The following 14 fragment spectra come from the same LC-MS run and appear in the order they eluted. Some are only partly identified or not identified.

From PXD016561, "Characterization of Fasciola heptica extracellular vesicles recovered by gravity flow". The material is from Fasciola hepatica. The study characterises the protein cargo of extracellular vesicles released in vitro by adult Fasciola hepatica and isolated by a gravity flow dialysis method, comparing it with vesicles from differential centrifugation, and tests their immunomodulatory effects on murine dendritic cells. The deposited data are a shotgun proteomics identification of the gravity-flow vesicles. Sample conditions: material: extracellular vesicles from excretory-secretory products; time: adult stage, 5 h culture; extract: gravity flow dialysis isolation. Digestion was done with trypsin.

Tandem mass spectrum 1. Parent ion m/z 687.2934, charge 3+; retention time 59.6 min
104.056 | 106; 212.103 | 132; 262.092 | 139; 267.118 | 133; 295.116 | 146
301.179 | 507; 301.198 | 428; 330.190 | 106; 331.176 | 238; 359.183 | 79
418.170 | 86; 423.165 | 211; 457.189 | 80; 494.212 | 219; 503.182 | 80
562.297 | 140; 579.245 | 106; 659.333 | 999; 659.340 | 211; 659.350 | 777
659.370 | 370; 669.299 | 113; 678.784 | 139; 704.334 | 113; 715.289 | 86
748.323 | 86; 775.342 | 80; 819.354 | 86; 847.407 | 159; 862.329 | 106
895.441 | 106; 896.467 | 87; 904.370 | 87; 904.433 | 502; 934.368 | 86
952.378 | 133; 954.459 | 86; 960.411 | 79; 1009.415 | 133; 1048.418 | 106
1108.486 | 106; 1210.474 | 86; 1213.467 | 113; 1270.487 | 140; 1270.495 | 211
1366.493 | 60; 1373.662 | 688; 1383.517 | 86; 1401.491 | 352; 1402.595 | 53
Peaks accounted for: 562.297 (y(6)), 659.350 (y(7) +P), 847.407 (y(9) +GM), 904.433 (y(10) +G), 1108.486 (y(12) +GM[+15.9949]), 819.354 (y(19)^2), 295.116 (b(2) +MY), 423.165 (b(3) +Q), 494.212 (b(4) +A), 952.378 (b(10)), 1009.415 (b(11) +G), 1213.467 (b(13) +M[+15.9949]G), 1270.487 (b(14) +G), 748.323 (b(8)-H2O), 934.368 (b(10)-H2O), 1383.517 (b(15)-H2O), 267.118 (a(2)), 212.103 (internal PGG)
Rank 1: MYQASGAGGEGM[+15.9949]GGMPGGFPGK
P(correct): 90%

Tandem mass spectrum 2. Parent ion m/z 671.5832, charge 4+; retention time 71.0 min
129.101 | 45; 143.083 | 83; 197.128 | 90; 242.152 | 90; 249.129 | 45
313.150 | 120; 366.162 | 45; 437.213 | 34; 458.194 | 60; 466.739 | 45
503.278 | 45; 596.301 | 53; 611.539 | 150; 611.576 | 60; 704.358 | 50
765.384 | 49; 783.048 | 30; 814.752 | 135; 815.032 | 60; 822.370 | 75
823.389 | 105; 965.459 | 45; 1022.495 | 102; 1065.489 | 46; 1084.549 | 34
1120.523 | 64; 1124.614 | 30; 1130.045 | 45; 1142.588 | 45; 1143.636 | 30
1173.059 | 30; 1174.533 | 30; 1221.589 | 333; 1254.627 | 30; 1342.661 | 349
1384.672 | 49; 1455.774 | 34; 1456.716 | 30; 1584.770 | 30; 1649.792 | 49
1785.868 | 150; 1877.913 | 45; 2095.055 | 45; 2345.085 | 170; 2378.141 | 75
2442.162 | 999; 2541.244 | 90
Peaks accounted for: 822.370 (y(8)), 1785.868 (y(16)), 2345.085 (y(23)), 1173.059 (y(23)^2), 2442.162 (y(24) +P), 1221.589 (y(24)^2), 2541.244 (y(25) +V), 143.083 (b(2) +AA), 242.152 (b(3) +V), 129.101 (y(1)-H2O), 1142.588 (y(11)-CH4SO), 1120.523 (y(22)-H2O^2), 2095.055 (b(22)-H2O), 197.128 (internal VP), 313.150 (internal PSGA), 437.213 (internal VHEA)
Rank 1: AAVPSGASTGVHEALELRDGPPGYM[+15.9949]GK
P(correct): 60%
Also possible: other 40%

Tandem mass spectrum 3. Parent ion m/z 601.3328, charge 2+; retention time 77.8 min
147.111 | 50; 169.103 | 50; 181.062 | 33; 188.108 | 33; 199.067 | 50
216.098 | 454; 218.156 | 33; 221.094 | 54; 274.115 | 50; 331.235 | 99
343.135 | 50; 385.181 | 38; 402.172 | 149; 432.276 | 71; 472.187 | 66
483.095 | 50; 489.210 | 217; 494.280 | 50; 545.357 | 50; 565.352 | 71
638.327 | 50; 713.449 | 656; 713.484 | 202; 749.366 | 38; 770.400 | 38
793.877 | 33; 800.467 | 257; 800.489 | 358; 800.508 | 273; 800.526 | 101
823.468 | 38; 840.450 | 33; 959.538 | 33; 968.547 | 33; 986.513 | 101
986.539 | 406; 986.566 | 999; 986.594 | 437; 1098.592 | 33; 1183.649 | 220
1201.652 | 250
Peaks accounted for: 147.111 (y(1) +K), 331.235 (y(3) +IA), 432.276 (y(4) +T), 545.357 (y(5) +L), 713.449 (y(7) +PA), 800.489 (y(8) +S), 986.566 (y(9) +W), 216.098 (b(2) +SQ), 402.172 (b(3) +W), 489.210 (b(4) +S), 968.547 (y(9)-H2O), 472.187 (b(4)-NH3), 1201.652 (prec), 274.115 (internal WS)
Rank 1: SQWSPALTIAK
P(correct): 99%

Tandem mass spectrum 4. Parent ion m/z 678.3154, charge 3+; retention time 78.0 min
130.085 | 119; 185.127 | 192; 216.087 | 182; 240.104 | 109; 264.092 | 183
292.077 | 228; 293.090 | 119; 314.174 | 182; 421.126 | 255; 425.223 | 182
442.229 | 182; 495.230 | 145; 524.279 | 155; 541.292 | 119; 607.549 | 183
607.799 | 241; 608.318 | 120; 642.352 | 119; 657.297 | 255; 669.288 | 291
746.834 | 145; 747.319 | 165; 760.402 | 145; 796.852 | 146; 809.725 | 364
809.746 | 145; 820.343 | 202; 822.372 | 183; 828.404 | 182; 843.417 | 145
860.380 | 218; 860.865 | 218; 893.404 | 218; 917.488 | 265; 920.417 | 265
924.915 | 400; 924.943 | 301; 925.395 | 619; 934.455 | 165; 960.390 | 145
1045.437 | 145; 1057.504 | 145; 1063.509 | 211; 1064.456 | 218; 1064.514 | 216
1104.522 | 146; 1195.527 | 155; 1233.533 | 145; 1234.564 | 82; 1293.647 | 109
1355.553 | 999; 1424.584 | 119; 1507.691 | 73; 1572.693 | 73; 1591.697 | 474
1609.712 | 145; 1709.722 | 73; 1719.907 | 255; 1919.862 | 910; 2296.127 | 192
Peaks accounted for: 425.223 (y(3) +FMK), 746.834 (y(11)^2), 1591.697 (y(12) +V), 860.380 (y(13)^2 +Q), 924.915 (y(14)^2 +E), 1919.862 (y(15) +A), 185.127 (b(2) +LA), 314.174 (b(3) +E), 442.229 (b(4) +Q), 541.292 (b(5) +V), 1104.522 (b(9)), 130.085 (y(1)-NH3), 524.279 (b(5)-NH3)
Rank 1: LAEQVERYDEM[+15.9949]VEFMK
P(correct): 85%
Also possible: LAEQVERYDEMVEFM[+15.9949]K 5%
Positional isomers that this scan does not fully resolve.

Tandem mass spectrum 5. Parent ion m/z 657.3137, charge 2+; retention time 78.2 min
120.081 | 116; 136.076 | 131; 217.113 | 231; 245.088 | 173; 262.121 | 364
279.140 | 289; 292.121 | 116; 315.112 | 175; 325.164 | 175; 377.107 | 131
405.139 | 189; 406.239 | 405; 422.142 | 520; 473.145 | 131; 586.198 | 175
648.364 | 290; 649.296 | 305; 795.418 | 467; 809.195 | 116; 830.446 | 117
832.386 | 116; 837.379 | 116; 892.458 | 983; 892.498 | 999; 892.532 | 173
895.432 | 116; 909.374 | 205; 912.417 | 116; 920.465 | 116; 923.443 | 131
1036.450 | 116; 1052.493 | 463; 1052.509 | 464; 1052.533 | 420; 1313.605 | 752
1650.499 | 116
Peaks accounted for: 648.364 (y(6)), 795.418 (y(7) +F), 1052.509 (y(9) +C[+57.0215]P), 262.121 (b(2) +FN), 422.142 (b(3) +C[+57.0215]), 245.088 (b(2)-NH3), 120.081 (imm(F))
Rank 1: FNC[+57.0215]PFLETSAK
P(correct): 90%

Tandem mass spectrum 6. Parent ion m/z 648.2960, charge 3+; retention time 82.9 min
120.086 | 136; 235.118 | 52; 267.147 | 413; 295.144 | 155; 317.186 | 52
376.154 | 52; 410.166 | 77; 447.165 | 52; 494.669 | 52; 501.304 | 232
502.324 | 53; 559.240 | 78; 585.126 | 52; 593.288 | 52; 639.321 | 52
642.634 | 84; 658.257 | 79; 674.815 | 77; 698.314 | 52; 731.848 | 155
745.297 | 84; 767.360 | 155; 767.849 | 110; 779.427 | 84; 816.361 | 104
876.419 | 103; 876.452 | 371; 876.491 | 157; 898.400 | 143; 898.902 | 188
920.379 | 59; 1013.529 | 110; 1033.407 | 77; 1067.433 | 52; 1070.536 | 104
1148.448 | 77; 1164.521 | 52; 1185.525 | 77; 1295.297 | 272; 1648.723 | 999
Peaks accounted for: 876.452 (y(8)), 1013.529 (y(9) +H), 1070.536 (y(10) +G), 593.288 (y(11)^2 +D), 674.815 (y(12)^2 +Y), 731.848 (y(13)^2 +N), 767.360 (y(14)^2 +A), 1648.723 (y(15) +D), 898.400 (y(16)^2 +F), 295.144 (b(2) +FF), 410.166 (b(3) +D), 1067.433 (b(9)), 816.361 (y(15)-NH3^2), 267.147 (a(2)), 235.118 (internal HP), 898.902 (y(16)^2 13C)
Rank 1: FFDANYDGHPYDALAAR
P(correct): 99%

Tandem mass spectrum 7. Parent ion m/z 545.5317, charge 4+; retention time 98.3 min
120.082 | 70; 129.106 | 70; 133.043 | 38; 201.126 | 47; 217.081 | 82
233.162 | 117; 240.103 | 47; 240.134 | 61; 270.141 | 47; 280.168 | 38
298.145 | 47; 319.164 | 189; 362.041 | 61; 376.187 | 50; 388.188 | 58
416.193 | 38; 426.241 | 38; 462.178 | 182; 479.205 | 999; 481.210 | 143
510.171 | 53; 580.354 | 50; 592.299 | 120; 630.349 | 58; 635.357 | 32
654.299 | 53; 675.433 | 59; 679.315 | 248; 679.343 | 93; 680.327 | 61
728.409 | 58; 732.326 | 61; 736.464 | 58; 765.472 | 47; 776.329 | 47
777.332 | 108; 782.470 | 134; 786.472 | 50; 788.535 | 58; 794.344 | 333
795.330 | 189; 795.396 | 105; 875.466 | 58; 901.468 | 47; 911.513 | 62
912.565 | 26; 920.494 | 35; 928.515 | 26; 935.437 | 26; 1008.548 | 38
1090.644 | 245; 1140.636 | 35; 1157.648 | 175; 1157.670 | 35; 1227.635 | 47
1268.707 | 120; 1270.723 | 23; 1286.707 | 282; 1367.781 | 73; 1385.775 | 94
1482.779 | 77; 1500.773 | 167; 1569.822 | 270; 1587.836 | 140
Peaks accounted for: 479.205 (y(4)), 240.103 (y(4)^2), 592.299 (y(5) +I), 679.315 (y(6) +S), 794.344 (y(7) +D), 782.470 (b(7)), 1157.648 (b(10) +FID), 1286.707 (b(11) +E), 1385.775 (b(12) +V), 1500.773 (b(13) +D), 1587.836 (b(14) +S), 462.178 (y(4)-NH3), 776.329 (y(7)-H2O), 777.332 (y(7)-NH3), 240.134 (b(2)-H2O), 1140.636 (b(10)-NH3), 1268.707 (b(11)-H2O), 1367.781 (b(12)-H2O), 1482.779 (b(13)-H2O), 1569.822 (b(14)-H2O), 376.187 (internal FID), 120.082 (imm(F)), 133.043 (imm(C(cam)))
Rank 1: EKKPSIVFIDEVDSIC[+57.0215]GSR
P(correct): 90%

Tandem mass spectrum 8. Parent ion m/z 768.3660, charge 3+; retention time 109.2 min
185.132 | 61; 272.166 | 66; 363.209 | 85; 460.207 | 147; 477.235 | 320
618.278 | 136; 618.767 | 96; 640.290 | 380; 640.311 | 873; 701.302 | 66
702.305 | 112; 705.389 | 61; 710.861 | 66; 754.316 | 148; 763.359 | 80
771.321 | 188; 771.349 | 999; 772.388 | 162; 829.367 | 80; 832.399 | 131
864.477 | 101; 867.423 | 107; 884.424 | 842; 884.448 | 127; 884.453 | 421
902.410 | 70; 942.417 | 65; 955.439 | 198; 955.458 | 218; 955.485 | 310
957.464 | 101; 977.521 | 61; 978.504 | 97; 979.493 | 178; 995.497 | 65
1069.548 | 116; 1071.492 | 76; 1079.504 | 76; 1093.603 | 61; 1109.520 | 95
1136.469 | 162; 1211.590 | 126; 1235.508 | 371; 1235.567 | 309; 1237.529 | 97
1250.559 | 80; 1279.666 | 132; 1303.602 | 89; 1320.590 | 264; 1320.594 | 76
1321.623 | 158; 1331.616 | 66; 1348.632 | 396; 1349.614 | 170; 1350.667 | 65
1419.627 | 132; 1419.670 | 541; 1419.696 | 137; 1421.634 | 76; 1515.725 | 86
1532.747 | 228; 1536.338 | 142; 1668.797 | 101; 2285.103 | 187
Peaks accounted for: 477.235 (y(4)), 640.311 (y(5) +Y), 771.349 (y(6) +M), 884.424 (y(7) +L), 955.458 (y(8) +A), 902.410 (b(9)), 1235.508 (b(12) +FGE), 618.278 (b(12)^2), 1348.632 (b(13) +L), 1419.670 (b(14) +A), 1532.747 (b(15) +L), 832.399 (b(16)^2 +M), 460.207 (y(4)-NH3), 754.316 (y(6)-NH3), 867.423 (y(7)-NH3)
Rank 1: VGSYVDHGSFGELALMYNTSR
P(correct): 90%

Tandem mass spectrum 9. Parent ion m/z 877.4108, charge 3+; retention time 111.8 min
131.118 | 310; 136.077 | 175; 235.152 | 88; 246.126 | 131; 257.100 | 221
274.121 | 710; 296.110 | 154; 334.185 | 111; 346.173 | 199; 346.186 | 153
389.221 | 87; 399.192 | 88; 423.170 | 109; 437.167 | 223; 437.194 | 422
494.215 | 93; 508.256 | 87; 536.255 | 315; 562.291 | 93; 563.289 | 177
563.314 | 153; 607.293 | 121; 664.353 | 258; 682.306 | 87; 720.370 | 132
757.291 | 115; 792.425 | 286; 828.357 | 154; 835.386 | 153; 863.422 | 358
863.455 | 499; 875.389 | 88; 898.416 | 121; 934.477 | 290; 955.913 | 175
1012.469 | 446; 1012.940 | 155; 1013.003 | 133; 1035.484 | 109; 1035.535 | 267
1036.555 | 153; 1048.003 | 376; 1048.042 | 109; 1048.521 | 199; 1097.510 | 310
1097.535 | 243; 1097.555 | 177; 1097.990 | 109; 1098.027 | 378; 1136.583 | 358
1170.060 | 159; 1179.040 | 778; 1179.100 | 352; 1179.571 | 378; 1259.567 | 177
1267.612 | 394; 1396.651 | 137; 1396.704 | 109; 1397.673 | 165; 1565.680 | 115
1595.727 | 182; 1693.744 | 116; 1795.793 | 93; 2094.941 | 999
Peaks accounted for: 563.314 (y(5)), 664.353 (y(6) +T), 792.425 (y(7) +Q), 863.455 (y(8) +A), 934.477 (y(9) +A), 1035.535 (y(10) +T), 1136.583 (y(11) +T), 1267.612 (y(12) +M), 1396.651 (y(13) +E), 1795.793 (y(16) +FDH), 898.416 (y(16)^2), 955.913 (y(17)^2 +D), 1012.469 (y(18)^2 +L), 2094.941 (y(19) +A), 1048.003 (y(19)^2), 1179.040 (y(21)^2 +YV), 274.121 (b(2) +LC[+57.0215]), 437.194 (b(3) +Y), 536.255 (b(4) +V), 607.293 (b(5) +A), 720.370 (b(6) +L), 835.386 (b(7) +D), 1097.510 (b(9) +FD), 682.306 (b(11)^2 +HE), 1170.060 (y(21)-H2O^2), 875.389 (b(15)-H2O^2), 246.126 (a(2)), 508.256 (a(4)), 423.170 (internal C[+57.0215]YV), 136.077 (imm(Y))
Rank 1: LC[+57.0215]YVALDFDHEMTTAAQTSSLEK
P(correct): 99%

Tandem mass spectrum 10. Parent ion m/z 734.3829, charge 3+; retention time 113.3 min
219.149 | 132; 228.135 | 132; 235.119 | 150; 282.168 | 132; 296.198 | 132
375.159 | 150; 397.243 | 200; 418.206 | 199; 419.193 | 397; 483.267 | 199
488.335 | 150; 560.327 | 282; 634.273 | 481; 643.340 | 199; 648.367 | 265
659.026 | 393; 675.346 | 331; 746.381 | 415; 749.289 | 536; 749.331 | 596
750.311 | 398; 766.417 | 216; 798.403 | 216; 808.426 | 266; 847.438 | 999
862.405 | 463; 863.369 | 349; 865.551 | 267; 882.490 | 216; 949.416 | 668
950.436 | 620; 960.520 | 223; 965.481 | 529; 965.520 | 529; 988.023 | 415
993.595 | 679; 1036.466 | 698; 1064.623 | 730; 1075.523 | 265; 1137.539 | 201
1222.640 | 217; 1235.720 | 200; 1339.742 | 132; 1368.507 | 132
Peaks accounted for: 418.206 (y(3) +NER), 634.273 (y(5) +SE), 375.159 (y(6)^2 +D), 862.405 (y(7) +L), 949.416 (y(8) +S), 1036.466 (y(9) +S), 993.595 (b(9)), 1064.623 (b(10) +A), 1339.742 (b(13) +TSS)
Rank 1: KPALLLLDEATSSLDSENER
P(correct): 90%

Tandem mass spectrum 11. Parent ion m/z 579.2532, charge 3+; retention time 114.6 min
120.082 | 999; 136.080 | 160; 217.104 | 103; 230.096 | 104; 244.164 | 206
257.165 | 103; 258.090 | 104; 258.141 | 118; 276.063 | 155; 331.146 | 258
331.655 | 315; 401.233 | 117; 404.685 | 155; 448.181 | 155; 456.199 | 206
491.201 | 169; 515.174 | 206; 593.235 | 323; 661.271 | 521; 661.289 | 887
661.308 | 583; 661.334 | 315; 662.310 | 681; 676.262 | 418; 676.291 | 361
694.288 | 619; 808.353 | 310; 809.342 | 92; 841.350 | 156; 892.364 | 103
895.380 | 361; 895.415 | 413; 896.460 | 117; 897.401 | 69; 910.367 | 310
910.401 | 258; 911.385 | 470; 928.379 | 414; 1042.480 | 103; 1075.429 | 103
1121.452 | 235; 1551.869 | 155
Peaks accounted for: 661.289 (y(5)), 331.146 (y(5)^2), 808.353 (y(6) +F), 404.685 (y(6)^2), 895.415 (y(7) +S), 1042.480 (y(8) +F), 276.063 (b(2) +C[+57.0215]D), 593.235 (b(5) +LGF), 694.288 (b(6) +T), 841.350 (b(7) +F), 928.379 (b(8) +S), 1075.429 (b(9) +F), 258.141 (y(2)-NH3), 676.262 (b(6)-H2O), 910.367 (b(8)-H2O), 230.096 (internal PC[+57.0215]-CO), 258.090 (internal PC[+57.0215]), 120.082 (imm(F))
Rank 1: C[+57.0215]DLGFTFSFPC[+57.0215]EQK
P(correct): 90%

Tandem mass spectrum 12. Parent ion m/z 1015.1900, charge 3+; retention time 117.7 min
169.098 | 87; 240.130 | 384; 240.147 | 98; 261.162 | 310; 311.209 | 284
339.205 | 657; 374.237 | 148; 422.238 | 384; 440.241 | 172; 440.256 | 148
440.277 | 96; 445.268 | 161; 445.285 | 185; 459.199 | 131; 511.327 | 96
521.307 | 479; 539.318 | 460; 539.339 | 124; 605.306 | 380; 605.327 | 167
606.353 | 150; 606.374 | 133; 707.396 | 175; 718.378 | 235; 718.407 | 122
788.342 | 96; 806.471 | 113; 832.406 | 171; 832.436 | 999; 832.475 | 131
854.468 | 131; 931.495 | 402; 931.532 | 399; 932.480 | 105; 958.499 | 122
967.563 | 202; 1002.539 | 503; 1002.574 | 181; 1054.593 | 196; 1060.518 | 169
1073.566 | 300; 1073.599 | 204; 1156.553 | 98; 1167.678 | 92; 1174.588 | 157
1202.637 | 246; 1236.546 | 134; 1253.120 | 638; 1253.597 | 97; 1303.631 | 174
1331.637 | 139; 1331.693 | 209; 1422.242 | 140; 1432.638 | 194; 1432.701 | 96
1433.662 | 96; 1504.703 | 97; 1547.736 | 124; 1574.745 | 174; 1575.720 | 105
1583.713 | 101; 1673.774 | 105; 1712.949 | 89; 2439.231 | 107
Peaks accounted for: 374.237 (y(3) +INK), 445.285 (y(4) +A), 605.306 (y(5) +C[+57.0215]), 718.378 (y(6) +L), 832.436 (y(7) +N), 931.495 (y(8) +V), 1002.539 (y(9) +A), 1073.566 (y(10) +A), 1202.637 (y(11) +E), 1331.637 (y(12) +E), 1547.736 (y(14) +SE), 1253.120 (y(24)^2), 1422.242 (y(28)^2), 440.256 (b(5)), 539.318 (b(6) +V), 806.471 (b(9) +PGI), 1054.593 (b(11) +TF), 1167.678 (b(12) +L), 2439.231 (b(25)), 1060.518 (y(20)-NH3^2), 422.238 (b(5)-H2O), 521.307 (b(6)-H2O), 511.327 (a(6)), 169.098 (internal PA), 261.162 (internal FL), 339.205 (internal VPAA), 459.199 (internal NLC[+57.0215]A)
Rank 1: TVPAAVPGITFLSGGQSEEEAAVNLC[+57.0215]AINK
P(correct): 99%

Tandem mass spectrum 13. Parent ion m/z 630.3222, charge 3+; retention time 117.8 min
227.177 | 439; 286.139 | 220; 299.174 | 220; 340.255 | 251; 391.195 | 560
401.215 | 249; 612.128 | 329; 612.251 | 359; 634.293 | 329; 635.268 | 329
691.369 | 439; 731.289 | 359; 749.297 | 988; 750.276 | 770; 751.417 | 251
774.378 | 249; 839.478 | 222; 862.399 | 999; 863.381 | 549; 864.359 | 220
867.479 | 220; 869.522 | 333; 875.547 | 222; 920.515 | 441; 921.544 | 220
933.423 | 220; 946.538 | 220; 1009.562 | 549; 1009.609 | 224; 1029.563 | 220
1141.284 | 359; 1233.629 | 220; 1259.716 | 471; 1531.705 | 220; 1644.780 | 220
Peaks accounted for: 391.195 (y(3) +SER), 749.297 (y(6) +DNE), 862.399 (y(7) +L), 933.423 (y(8) +A), 227.177 (b(2) +LL), 340.255 (b(3) +L), 731.289 (y(6)-H2O), 1531.705 (y(14)-H2O), 1644.780 (y(15)-H2O), 1009.562 (b(10)-H2O)
Rank 1: LLLLDEATSALDNESER
P(correct): 90%

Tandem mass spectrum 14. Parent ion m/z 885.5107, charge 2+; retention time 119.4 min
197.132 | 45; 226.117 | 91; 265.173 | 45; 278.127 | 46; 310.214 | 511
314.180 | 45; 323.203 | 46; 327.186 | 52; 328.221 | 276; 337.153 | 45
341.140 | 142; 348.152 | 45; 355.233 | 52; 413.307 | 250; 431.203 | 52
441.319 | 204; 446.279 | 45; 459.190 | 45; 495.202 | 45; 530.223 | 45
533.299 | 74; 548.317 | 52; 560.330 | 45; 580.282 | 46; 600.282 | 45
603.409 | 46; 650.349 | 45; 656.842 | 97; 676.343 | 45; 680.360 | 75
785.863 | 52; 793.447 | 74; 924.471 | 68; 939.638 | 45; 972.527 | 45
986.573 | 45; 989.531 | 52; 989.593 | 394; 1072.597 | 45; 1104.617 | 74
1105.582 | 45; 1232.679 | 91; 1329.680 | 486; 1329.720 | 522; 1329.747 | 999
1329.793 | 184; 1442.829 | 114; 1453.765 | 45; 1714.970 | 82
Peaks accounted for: 446.279 (y(4)), 533.299 (y(5) +S), 680.360 (y(6) +F), 793.447 (y(7) +L), 989.593 (y(9) +PV), 1104.617 (y(10) +D), 1232.679 (y(11) +Q), 1329.720 (y(12) +P), 328.221 (b(3) +LTL), 656.842 (y(12)-NH3^2), 197.132 (b(2)-H2O), 310.214 (b(3)-H2O), 650.349 (internal PQDPVL)
Rank 1: LTLIPQDPVLFSGTLR
P(correct): 99%